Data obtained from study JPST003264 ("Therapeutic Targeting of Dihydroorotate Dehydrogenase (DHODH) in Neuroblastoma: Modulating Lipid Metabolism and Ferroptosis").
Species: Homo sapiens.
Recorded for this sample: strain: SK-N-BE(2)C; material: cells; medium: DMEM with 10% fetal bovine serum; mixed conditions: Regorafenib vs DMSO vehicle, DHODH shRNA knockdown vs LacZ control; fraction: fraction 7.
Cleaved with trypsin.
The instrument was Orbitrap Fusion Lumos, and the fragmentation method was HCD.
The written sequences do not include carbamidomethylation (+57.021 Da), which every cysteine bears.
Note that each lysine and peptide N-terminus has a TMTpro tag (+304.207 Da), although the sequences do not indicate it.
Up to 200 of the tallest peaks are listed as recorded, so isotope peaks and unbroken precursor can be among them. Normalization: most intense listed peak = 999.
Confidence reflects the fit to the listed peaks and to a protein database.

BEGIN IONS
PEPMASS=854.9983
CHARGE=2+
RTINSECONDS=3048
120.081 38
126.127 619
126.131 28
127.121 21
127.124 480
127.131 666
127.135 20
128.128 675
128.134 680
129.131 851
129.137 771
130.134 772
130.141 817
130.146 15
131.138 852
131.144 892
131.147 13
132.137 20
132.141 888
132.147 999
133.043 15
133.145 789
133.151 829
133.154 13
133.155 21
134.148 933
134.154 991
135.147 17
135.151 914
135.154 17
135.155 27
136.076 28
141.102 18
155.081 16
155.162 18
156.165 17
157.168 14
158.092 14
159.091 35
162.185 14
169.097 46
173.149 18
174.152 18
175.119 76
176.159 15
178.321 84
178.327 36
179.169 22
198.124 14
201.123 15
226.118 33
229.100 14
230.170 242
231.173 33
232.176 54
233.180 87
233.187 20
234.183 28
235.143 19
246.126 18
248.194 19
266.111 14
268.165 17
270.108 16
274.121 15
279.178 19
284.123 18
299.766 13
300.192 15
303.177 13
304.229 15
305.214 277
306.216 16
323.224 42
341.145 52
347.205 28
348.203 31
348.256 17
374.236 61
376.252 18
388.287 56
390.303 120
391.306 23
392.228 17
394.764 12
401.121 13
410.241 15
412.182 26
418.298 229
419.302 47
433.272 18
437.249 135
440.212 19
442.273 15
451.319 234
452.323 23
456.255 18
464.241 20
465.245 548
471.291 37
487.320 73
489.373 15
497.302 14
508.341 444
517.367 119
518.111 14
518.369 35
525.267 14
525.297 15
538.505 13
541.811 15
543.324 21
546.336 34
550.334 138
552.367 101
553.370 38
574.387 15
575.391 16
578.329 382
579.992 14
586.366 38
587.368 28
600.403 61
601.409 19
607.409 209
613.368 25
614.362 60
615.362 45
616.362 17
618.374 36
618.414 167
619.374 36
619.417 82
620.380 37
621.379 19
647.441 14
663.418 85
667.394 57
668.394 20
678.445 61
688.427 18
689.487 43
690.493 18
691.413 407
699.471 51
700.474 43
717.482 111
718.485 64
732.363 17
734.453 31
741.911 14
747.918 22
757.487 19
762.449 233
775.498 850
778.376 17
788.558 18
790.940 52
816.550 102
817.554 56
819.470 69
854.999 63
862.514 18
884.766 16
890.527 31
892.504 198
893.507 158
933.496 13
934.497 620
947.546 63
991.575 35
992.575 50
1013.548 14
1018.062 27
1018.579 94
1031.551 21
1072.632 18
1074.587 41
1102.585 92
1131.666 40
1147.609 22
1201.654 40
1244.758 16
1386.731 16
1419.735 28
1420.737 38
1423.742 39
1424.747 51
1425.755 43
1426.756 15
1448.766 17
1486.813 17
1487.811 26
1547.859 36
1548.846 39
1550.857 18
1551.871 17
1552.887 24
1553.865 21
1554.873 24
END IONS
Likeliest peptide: CILAGDPAVGK (confident)
PTMs: only the fixed ones | Elemental formula: C63[13C]14H131N15[15N]4O21S | Calculated mass: 1707.9839 Da | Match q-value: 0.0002 | Protein: Intraflagellar transport protein 27 homolog (IFT27, Q9BW83) | Taxon: Homo sapiens | Observed mass: 1707.982 Da
Interpreted peaks: 451.319 (y1) | 508.341 (y2) | 607.409 (y3) | 678.445 (y4) | 775.498 (y5) | 890.527 (y6) | 947.546 (y7) | 1018.579 (y8) | 1131.666 (y9) | 1244.758 (y10) | 465.245 (b1) | 578.329 (b2) | 691.413 (b3) | 762.449 (b4) | 819.470 (b5) | 934.497 (b6) | 1031.551 (b7) | 1102.585 (b8) | 1201.654 (b9) | 614.362 (y10-NH3 2+) | 1013.548 (b7-H2O) | 437.249 (a1) | 550.334 (a2) | 663.418 (a3) | 734.453 (a4) | 1074.587 (a8) | 854.999 (prec 2+) | 141.102 (internal PA-CO) | 169.097 (internal PA) | 268.165 (internal PAV) | 270.108 (internal GDP) | 284.123 (internal DPA) | 341.145 (internal AGDP) | 133.043 (C(cam) immonium) | 305.214 (tag ion) | 126.127 (tag reporter) | 126.131 (tag reporter) | 127.121 (tag reporter) | 127.124 (tag reporter) | 127.131 (tag reporter) | 127.135 (tag reporter) | 128.128 (tag reporter) | 128.134 (tag reporter) | 129.131 (tag reporter) | 129.137 (tag reporter) | 130.134 (tag reporter) | 130.141 (tag reporter) | 130.146 (tag reporter) | 131.138 (tag reporter) | 131.144 (tag reporter) | 131.147 (tag reporter) | 132.137 (tag reporter) | 132.141 (tag reporter) | 132.147 (tag reporter) | 133.145 (tag reporter) | 133.151 (tag reporter) | 133.154 (tag reporter) | 133.155 (tag reporter) | 134.148 (tag reporter) | 134.154 (tag reporter) | 135.147 (tag reporter) | 135.151 (tag reporter) | 135.154 (tag reporter) | 135.155 (tag reporter) | 306.216 (tag ion isotope) | 452.323 (y1 isotope)
Probable second peptide in the scan: IVTVVPQDTK (2+), giving 517.367 (b2) | 552.367 (y2) | 618.414 (b3) | 667.394 (y3) | 717.482 (b4) | 816.550 (b5) | 892.504 (y5) | 991.575 (y6)